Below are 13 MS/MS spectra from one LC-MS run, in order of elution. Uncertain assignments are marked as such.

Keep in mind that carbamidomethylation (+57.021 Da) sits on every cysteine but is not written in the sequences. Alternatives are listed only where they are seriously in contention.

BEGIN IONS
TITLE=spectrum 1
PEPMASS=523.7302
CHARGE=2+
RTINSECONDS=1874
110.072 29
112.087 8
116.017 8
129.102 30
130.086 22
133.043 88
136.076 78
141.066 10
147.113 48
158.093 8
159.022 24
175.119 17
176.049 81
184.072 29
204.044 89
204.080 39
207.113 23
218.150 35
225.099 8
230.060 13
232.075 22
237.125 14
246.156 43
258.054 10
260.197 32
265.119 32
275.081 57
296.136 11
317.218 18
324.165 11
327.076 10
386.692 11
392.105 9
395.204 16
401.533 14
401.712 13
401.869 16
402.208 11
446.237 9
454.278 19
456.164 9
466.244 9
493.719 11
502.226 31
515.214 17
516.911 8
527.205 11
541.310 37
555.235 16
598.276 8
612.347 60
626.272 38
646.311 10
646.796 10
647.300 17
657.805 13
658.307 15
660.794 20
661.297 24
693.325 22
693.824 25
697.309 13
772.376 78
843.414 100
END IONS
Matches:
  [Carbamyl]-CACASHVAK - almost certain
Precursor error: +2.4 ppm | Protein's organism: Homo sapiens | Measured neutral mass: 1045.446 Da
Peak annotations: 147.113 -> y1, 218.150 -> y2, 317.218 -> y3, 454.278 -> y4, 541.310 -> y5, 612.347 -> y6, 772.376 -> y7, 386.692 -> y7++, 843.414 -> y8, 204.044 -> b1, 275.081 -> b2, 129.102 -> y1-H2O, 130.086 -> y1-NH3, 176.049 -> a1, 515.214 -> precursor-NH3++, 204.080 -> internal AC-CO, 225.099 -> internal SH, 232.075 -> internal AC, 296.136 -> internal ASH, 324.165 -> internal SHV, 395.204 -> internal ASHV, 456.164 -> internal CASH, 110.072 -> imm H, 133.043 -> imm C(cam)

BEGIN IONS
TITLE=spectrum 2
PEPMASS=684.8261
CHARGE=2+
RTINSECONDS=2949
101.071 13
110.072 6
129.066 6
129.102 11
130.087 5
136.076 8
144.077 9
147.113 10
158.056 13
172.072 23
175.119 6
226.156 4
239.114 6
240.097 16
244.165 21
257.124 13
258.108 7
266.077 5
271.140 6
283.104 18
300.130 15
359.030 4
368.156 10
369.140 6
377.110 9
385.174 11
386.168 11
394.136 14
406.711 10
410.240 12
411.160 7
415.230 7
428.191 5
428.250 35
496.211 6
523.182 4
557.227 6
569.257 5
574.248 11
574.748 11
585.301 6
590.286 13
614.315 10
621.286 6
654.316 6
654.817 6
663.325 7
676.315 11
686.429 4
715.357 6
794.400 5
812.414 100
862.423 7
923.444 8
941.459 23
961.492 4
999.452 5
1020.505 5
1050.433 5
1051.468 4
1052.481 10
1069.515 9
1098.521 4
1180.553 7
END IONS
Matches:
  [Carbamyl]-QQQEPTGEPSPK - almost certain
Precursor error: +4.3 ppm | Protein's organism: Homo sapiens | Measured neutral mass: 1367.638 Da
Peak annotations: 147.113 -> y1, 244.165 -> y2, 428.250 -> y4, 614.315 -> y6, 715.357 -> y7, 812.414 -> y8, 406.711 -> y8++, 941.459 -> y9, 1069.515 -> y10, 172.072 -> b1, 300.130 -> b2, 428.191 -> b3, 557.227 -> b4, 129.102 -> y1-H2O, 130.087 -> y1-NH3, 226.156 -> y2-H2O, 410.240 -> y4-H2O, 794.400 -> y8-H2O, 923.444 -> y9-H2O, 1052.481 -> y10-NH3, 1180.553 -> y11-NH3, 590.286 -> y11-H2O++, 283.104 -> b2-NH3, 411.160 -> b3-NH3, 144.077 -> a1, 676.315 -> precursor-NH3++, 240.097 -> internal QE-H2O, 257.124 -> internal QQ, 258.108 -> internal QE, 368.156 -> internal QQE-H2O, 385.174 -> internal EPTG, 386.168 -> internal QQE, 569.257 -> internal PTGEPS, 101.071 -> imm Q

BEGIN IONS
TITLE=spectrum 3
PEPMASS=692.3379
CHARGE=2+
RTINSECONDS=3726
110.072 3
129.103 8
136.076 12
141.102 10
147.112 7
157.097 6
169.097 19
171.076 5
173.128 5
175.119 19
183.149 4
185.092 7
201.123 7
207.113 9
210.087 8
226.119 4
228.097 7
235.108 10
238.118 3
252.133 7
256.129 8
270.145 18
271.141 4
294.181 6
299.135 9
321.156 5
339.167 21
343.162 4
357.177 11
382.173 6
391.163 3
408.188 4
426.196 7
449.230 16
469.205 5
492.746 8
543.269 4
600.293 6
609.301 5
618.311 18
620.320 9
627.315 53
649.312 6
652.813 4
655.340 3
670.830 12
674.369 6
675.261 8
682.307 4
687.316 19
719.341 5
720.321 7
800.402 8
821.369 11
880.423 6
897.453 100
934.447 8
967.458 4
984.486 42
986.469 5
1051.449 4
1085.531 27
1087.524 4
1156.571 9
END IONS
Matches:
  [Carbamyl]-SPATSPISSNSHR - almost certain
Precursor error: +5.3 ppm | Protein's organism: Homo sapiens | Measured neutral mass: 1382.661 Da
Peak annotations: 175.119 -> y1, 687.316 -> y6, 800.402 -> y7, 897.453 -> y8, 449.230 -> y8++, 984.486 -> y9, 492.746 -> y9++, 1085.531 -> y10, 543.269 -> y10++, 1156.571 -> y11, 627.315 -> y12++, 228.097 -> b2, 299.135 -> b3, 880.423 -> y8-NH3, 618.311 -> y12-H2O++, 210.087 -> b2-H2O, 382.173 -> b4-H2O, 469.205 -> b5-H2O, 271.141 -> a3, 141.102 -> internal PA-CO, 157.097 -> internal SP-CO, 169.097 -> internal PA, 173.128 -> internal IS-CO, 185.092 -> internal SP, 201.123 -> internal IS, 252.133 -> internal PAT-H2O, 270.145 -> internal PAT, 357.177 -> internal PATS, 110.072 -> imm H

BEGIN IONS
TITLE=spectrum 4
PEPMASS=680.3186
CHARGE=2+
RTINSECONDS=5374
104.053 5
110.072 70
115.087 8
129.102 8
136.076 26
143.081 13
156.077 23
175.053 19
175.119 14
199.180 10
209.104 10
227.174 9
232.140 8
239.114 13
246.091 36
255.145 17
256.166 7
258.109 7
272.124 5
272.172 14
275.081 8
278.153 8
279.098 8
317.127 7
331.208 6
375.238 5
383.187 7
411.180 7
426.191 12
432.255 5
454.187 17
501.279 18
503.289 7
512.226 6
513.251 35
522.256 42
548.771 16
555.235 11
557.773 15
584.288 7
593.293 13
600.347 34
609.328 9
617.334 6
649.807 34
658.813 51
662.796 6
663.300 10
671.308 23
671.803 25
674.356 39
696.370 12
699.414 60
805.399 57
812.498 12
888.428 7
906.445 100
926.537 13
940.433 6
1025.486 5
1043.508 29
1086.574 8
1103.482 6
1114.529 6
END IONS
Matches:
  [Carbamyl]-MAAHTMGNATVGR - almost certain
Precursor error: +3.2 ppm | Protein's organism: Homo sapiens | Measured neutral mass: 1358.623 Da
Peak annotations: 175.119 -> y1, 232.140 -> y2, 331.208 -> y3, 432.255 -> y4, 503.289 -> y5, 617.334 -> y6, 674.356 -> y7, 805.399 -> y8, 906.445 -> y9, 1043.508 -> y10, 522.256 -> y10++, 557.773 -> y11++, 593.293 -> y12++, 175.053 -> b1, 246.091 -> b2, 317.127 -> b3, 454.187 -> b4, 555.235 -> b5, 888.428 -> y9-H2O, 1025.486 -> y10-H2O, 513.251 -> y10-H2O++, 548.771 -> y11-H2O++, 584.288 -> y12-H2O++, 426.191 -> a4, 671.308 -> precursor-H2O++, 671.803 -> precursor-NH3++, 115.087 -> internal AA-CO, 143.081 -> internal AA, 209.104 -> internal AH, 239.114 -> internal HT, 104.053 -> imm M, 110.072 -> imm H

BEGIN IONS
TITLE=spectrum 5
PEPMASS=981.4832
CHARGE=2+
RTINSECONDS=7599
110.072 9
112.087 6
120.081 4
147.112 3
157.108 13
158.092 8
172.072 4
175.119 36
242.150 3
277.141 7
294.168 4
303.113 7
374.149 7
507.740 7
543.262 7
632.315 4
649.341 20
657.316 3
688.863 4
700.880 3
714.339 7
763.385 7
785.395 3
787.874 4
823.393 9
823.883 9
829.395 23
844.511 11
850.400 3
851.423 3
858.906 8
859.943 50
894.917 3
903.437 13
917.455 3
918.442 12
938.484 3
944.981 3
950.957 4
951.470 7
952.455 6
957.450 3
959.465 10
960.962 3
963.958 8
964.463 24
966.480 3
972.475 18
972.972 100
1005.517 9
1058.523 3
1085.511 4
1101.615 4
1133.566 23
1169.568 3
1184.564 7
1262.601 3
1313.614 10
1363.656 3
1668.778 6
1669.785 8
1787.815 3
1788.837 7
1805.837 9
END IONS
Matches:
  RHSFATEGAGAVENFAAAR - almost certain
Precursor error: +0.8 ppm | Protein's organism: Homo sapiens | Measured neutral mass: 1960.952 Da
Peak annotations: 175.119 -> y1, 649.341 -> y6, 1005.517 -> y10, 1133.566 -> y12, 1262.601 -> y13, 1363.656 -> y14, 1668.778 -> y17, 1805.837 -> y18, 903.437 -> y18++, 294.168 -> b2, 829.395 -> b7, 957.450 -> b9, 507.740 -> b10++, 1085.511 -> b11, 543.262 -> b11++, 1184.564 -> b12, 1313.614 -> b13, 657.316 -> b13++, 714.339 -> b14++, 787.874 -> b15++, 823.393 -> b16++, 858.906 -> b17++, 1787.815 -> b18, 157.108 -> y1-H2O, 158.092 -> y1-NH3, 632.315 -> y6-NH3, 1058.523 -> y11-H2O, 1788.837 -> y18-NH3, 894.917 -> y18-NH3++, 277.141 -> b2-NH3, 850.400 -> b17-NH3++, 972.475 -> precursor-H2O++, 972.972 -> precursor-NH3++, 110.072 -> imm H, 112.087 -> imm R-NH3, 120.081 -> imm F, 1669.785 -> y17 iso1

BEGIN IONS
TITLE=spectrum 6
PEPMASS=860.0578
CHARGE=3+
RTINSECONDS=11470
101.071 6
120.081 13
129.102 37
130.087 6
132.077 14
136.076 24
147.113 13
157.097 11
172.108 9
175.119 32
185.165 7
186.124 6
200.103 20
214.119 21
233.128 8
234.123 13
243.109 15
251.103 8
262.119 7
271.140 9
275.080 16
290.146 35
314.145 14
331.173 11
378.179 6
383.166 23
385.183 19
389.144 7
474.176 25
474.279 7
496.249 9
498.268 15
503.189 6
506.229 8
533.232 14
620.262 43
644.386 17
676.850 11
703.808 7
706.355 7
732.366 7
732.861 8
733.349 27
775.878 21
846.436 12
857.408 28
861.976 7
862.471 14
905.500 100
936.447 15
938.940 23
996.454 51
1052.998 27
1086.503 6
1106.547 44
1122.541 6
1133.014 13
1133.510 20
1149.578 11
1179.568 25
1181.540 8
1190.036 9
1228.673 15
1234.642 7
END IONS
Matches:
  [Carbamyl]-GVNCIDYYSGGDKPYLISGADDR - almost certain
Precursor error: +2.9 ppm | Protein's organism: Homo sapiens | Measured neutral mass: 2577.152 Da
Peak annotations: 175.119 -> y1, 290.146 -> y2, 533.232 -> y5, 620.262 -> y6, 733.349 -> y7, 846.436 -> y8, 1106.547 -> y10, 1234.642 -> y11, 732.366 -> y14++, 775.878 -> y15++, 857.408 -> y16++, 938.940 -> y17++, 996.454 -> y18++, 1052.998 -> y19++, 1133.014 -> y20++, 1190.036 -> y21++, 200.103 -> b2, 314.145 -> b3, 474.176 -> b4, 496.249 -> y9-H2O++, 172.108 -> a2, 186.124 -> internal VN-CO, 214.119 -> internal VN, 251.103 -> internal YS, 275.080 -> internal NC, 503.189 -> internal NCID, 136.076 -> imm Y, 1133.510 -> y20++ iso1

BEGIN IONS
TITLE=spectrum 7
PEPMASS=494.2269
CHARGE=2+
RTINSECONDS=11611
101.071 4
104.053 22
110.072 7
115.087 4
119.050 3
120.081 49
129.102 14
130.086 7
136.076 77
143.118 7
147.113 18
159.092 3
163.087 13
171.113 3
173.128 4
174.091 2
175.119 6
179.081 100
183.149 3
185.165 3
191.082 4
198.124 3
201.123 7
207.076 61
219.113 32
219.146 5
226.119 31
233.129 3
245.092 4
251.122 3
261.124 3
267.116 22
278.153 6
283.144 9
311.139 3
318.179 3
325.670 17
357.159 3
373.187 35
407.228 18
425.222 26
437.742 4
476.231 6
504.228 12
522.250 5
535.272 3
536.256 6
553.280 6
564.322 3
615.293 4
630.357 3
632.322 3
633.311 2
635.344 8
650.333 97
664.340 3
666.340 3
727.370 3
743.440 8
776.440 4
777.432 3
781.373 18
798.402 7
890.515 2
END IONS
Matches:
  [Carbamyl]-YMPQFMK - almost certain
Precursor error: +3.9 ppm | Protein's organism: Homo sapiens | Measured neutral mass: 986.439 Da
Peak annotations: 147.113 -> y1, 278.153 -> y2, 425.222 -> y3, 553.280 -> y4, 650.333 -> y5, 325.670 -> y5++, 781.373 -> y6, 207.076 -> b1, 129.102 -> y1-H2O, 130.086 -> y1-NH3, 261.124 -> y2-NH3, 535.272 -> y4-H2O, 536.256 -> y4-NH3, 633.311 -> y5-NH3, 179.081 -> a1, 198.124 -> internal PQ-CO, 226.119 -> internal PQ, 357.159 -> internal MPQ, 373.187 -> internal PQF, 504.228 -> internal MPQF, 101.071 -> imm Q, 104.053 -> imm M, 120.081 -> imm F, 136.076 -> imm Y

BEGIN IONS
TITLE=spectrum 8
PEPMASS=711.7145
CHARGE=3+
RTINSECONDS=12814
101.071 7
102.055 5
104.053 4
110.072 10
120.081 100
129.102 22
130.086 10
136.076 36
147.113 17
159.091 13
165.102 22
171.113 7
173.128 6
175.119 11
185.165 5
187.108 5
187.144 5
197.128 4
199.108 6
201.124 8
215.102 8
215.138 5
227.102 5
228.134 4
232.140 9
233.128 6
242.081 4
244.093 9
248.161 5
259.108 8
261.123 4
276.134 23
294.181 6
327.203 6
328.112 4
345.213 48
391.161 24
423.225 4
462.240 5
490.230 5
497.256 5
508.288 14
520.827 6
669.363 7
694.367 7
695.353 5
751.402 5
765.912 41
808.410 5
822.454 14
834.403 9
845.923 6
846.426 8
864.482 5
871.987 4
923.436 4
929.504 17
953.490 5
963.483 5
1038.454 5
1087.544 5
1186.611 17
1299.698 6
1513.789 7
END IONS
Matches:
  FQDVLPYDDVRVELVPTK - highly likely
Precursor error: +3.0 ppm | Protein's organism: Homo sapiens | Measured neutral mass: 2132.122 Da
Peak annotations: 147.113 -> y1, 248.161 -> y2, 345.213 -> y3, 520.827 -> y9++, 765.912 -> y13++, 822.454 -> y14++, 871.987 -> y15++, 929.504 -> y16++, 276.134 -> b2, 391.161 -> b3, 490.230 -> b4, 129.102 -> y1-H2O, 130.086 -> y1-NH3, 327.203 -> y3-H2O, 1513.789 -> y13-NH3, 259.108 -> b2-NH3, 171.113 -> internal PT-CO, 187.108 -> internal DV-CO, 197.128 -> internal VP, 199.108 -> internal PT, 215.102 -> internal DV, 233.128 -> internal PY-CO, 244.093 -> internal QD, 261.123 -> internal PY, 101.071 -> imm Q, 102.055 -> imm E, 120.081 -> imm F, 136.076 -> imm Y

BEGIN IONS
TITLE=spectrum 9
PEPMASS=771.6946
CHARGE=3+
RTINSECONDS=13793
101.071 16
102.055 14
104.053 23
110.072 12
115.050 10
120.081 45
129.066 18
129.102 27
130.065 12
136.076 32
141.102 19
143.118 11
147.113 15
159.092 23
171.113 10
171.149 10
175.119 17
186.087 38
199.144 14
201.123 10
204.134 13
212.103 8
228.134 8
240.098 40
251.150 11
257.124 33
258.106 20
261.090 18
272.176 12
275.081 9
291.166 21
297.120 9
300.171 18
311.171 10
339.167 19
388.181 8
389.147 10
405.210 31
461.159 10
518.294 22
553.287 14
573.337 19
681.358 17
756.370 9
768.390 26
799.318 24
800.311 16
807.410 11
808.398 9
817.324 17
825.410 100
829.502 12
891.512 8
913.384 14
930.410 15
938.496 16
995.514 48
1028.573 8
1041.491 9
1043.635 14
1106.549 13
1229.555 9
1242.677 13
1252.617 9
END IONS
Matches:
  EQVCNWLMEQGLGSYLNSGK - almost certain
Precursor error: +2.3 ppm | Protein's organism: Homo sapiens | Measured neutral mass: 2312.062 Da
Peak annotations: 147.113 -> y1, 204.134 -> y2, 291.166 -> y3, 405.210 -> y4, 518.294 -> y5, 681.358 -> y6, 768.390 -> y7, 825.410 -> y8, 938.496 -> y9, 995.514 -> y10, 1252.617 -> y12, 258.106 -> b2, 817.324 -> b6, 930.410 -> b7, 129.102 -> y1-H2O, 388.181 -> y4-NH3, 1106.549 -> y11-NH3, 553.287 -> y11-H2O++, 240.098 -> b2-H2O, 339.167 -> b3-H2O, 799.318 -> b6-H2O, 800.311 -> b6-NH3, 913.384 -> b7-NH3, 102.055 -> a1, 143.118 -> internal GL-CO, 171.113 -> internal GL, 186.087 -> internal QG, 228.134 -> internal QV, 261.090 -> internal ME, 272.176 -> internal WL-CO, 275.081 -> internal CN, 300.171 -> internal WL, 389.147 -> internal MEQ, 461.159 -> internal CNW, 101.071 -> imm Q, 104.053 -> imm M, 136.076 -> imm Y, 159.092 -> imm W

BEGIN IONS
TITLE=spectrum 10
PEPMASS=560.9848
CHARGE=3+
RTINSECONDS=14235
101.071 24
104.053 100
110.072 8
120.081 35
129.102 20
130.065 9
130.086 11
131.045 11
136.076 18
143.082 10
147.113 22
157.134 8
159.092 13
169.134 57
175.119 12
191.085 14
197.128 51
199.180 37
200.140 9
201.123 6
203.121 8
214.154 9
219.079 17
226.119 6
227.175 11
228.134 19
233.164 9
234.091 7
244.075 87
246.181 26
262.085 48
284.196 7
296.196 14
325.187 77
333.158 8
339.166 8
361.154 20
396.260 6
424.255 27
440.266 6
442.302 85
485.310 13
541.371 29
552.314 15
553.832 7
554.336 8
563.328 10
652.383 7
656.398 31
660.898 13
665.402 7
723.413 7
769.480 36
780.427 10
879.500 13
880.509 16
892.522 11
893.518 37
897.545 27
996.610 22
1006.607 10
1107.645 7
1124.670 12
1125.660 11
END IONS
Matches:
  [Carbamyl]-SMVPVQVQLDVPVVK - almost certain
Precursor error: +2.7 ppm | Protein's organism: Homo sapiens | Measured neutral mass: 1679.933 Da
Peak annotations: 147.113 -> y1, 246.181 -> y2, 442.302 -> y4, 541.371 -> y5, 656.398 -> y6, 769.480 -> y7, 897.545 -> y8, 996.610 -> y9, 1124.670 -> y10, 660.898 -> y12++, 131.045 -> b1, 262.085 -> b2, 361.154 -> b3, 129.102 -> y1-H2O, 130.086 -> y1-NH3, 880.509 -> y8-NH3, 440.266 -> y8-H2O++, 1107.645 -> y10-NH3, 553.832 -> y10-H2O++, 652.383 -> y12-NH3++, 244.075 -> b2-H2O, 234.091 -> a2, 333.158 -> a3, 169.134 -> internal VP-CO, 197.128 -> internal VP, 200.140 -> internal VQ-CO, 228.134 -> internal VQ, 296.196 -> internal VPV, 325.187 -> internal PVQ, 424.255 -> internal VPVQ, 552.314 -> internal PVQVQ, 665.402 -> internal PVQVQL, 101.071 -> imm Q, 104.053 -> imm M, 554.336 -> y10-H2O++ iso1

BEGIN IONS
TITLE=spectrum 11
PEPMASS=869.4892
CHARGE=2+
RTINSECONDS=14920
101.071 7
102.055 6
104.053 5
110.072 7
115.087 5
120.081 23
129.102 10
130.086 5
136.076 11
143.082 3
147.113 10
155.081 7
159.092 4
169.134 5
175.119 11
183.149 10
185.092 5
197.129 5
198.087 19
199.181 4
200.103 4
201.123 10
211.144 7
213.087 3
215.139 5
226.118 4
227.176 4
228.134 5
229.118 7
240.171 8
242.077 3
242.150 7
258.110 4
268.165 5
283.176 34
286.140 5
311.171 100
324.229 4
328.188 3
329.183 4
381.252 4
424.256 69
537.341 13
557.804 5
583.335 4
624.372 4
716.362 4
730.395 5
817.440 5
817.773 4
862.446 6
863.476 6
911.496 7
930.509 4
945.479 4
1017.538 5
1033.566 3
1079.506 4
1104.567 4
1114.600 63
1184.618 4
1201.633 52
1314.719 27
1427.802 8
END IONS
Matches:
  [Carbamyl]-GPLLLSPSSLFSALHR - more likely than not
  [Carbamyl]-GPILLSPSSLFSALHR - less likely
Measured neutral mass: 1736.964 Da
Peak annotations, assuming the first: 175.119 -> y1, 583.335 -> y5, 730.395 -> y6, 930.509 -> y8, 1114.600 -> y10, 557.804 -> y10++, 1201.633 -> y11, 1314.719 -> y12, 1427.802 -> y13, 198.087 -> b2, 311.171 -> b3, 424.256 -> b4, 537.341 -> b5, 624.372 -> b6, 283.176 -> a3, 183.149 -> internal PL-CO, 185.092 -> internal SP, 199.181 -> internal LL-CO, 201.123 -> internal LS, 211.144 -> internal PL, 227.176 -> internal LL, 324.229 -> internal PLL, 110.072 -> imm H, 120.081 -> imm F

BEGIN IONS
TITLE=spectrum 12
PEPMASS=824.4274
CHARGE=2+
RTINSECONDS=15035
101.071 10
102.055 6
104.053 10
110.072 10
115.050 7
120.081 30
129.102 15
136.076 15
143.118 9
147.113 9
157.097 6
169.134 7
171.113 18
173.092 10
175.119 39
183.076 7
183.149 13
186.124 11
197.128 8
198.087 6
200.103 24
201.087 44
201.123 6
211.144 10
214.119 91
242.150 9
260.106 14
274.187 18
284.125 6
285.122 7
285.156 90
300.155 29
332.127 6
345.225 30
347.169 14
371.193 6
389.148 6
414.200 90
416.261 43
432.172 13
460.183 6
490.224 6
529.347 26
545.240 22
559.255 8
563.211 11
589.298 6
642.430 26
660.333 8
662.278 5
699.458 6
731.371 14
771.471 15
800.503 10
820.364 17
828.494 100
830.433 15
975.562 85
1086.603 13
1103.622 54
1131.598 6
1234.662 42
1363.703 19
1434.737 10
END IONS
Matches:
  [Carbamyl]-AVAEMQFGELLAAVR - highly likely
Precursor error: -2.9 ppm | Protein's organism: Homo sapiens | Measured neutral mass: 1646.840 Da
Peak annotations: 175.119 -> y1, 274.187 -> y2, 345.225 -> y3, 416.261 -> y4, 529.347 -> y5, 642.430 -> y6, 771.471 -> y7, 828.494 -> y8, 975.562 -> y9, 1103.622 -> y10, 1234.662 -> y11, 1363.703 -> y12, 1434.737 -> y13, 115.050 -> b1, 214.119 -> b2, 285.156 -> b3, 414.200 -> b4, 545.240 -> b5, 820.364 -> b7, 1086.603 -> y10-NH3, 186.124 -> a2, 143.118 -> internal VA-CO, 171.113 -> internal VA, 173.092 -> internal AE-CO, 183.076 -> internal AE-H2O, 201.087 -> internal AE, 242.150 -> internal AAV, 260.106 -> internal MQ, 300.155 -> internal VAE, 332.127 -> internal AEM, 389.148 -> internal EMQ, 460.183 -> internal AEMQ, 101.071 -> imm Q, 102.055 -> imm E, 104.053 -> imm M, 120.081 -> imm F

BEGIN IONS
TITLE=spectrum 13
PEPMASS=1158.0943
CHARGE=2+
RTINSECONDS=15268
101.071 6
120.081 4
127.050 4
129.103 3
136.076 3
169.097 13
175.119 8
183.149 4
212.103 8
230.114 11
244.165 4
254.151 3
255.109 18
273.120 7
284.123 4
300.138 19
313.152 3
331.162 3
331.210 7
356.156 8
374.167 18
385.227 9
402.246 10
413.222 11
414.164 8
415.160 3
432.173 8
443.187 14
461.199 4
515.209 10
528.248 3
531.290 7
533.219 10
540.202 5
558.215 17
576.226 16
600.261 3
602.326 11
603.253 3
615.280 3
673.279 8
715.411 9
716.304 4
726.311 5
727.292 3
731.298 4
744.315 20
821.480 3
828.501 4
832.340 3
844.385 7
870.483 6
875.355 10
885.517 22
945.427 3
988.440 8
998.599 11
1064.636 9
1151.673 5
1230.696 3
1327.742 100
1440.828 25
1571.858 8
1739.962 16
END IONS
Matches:
  [Carbamyl]-TQTSDPAMLPTMIGLLAEAGVR - almost certain
Precursor error: +3.4 ppm | Protein's organism: Homo sapiens | Measured neutral mass: 2314.174 Da
Peak annotations: 175.119 -> y1, 331.210 -> y3, 402.246 -> y4, 531.290 -> y5, 602.326 -> y6, 715.411 -> y7, 828.501 -> y8, 885.517 -> y9, 998.599 -> y10, 1230.696 -> y12, 1327.742 -> y13, 1440.828 -> y14, 1571.858 -> y15, 1739.962 -> y17, 870.483 -> y17++, 273.120 -> b2, 374.167 -> b3, 461.199 -> b4, 576.226 -> b5, 673.279 -> b6, 744.315 -> b7, 875.355 -> b8, 988.440 -> b9, 255.109 -> b2-H2O, 356.156 -> b3-H2O, 443.187 -> b4-H2O, 558.215 -> b5-H2O, 726.311 -> b7-H2O, 727.292 -> b7-NH3, 169.097 -> internal PA, 212.103 -> internal QT-H2O, 230.114 -> internal QT, 284.123 -> internal DPA, 300.138 -> internal PAM, 413.222 -> internal PAML, 432.173 -> internal QTSD, 101.071 -> imm Q

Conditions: Source organism: Homo sapiens. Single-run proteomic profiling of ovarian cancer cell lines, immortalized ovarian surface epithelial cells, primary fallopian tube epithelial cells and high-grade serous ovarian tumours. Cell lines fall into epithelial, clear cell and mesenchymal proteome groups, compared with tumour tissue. The sample: material: cell line; strain: SNU119. Proteins were digested with trypsin. The experiment used HCD for fragmentation.